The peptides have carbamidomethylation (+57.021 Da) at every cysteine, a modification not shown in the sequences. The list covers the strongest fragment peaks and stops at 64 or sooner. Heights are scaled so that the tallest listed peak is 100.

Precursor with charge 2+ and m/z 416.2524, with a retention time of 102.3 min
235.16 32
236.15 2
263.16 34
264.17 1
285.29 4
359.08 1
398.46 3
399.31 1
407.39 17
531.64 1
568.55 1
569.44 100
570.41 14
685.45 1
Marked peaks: 569.44 = y5, 285.29 = y5^2, 263.16 = b2, 685.45 = b6, 235.16 = a2, 407.39 = parent-H2O^2, 570.41 = y5 13C
Possible peptides:
#1 DFPLLVK, probability 0.95
Modifications: none
Calculated mass: 830.4902 Da
Precursor mass error: +0.1 ppm
Share of listed intensity explained: 95%
Cleavages seen: 2 of 6
Protein: MRH domain-containing protein (A0A8W8MTF9)
Protein positions: 211-217
Taxon: Magallana gigas
Observed mass: 830.490 Da
Order not shown by the fragments: D1-F2, P3-V6

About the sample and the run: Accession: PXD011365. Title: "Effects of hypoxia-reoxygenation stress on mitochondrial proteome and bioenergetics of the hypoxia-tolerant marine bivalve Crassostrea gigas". This sample is of Magallana gigas origin. The digestion used trypsin. Fragmentation by CID. Fragment m/z values are accurate only to about 0.5.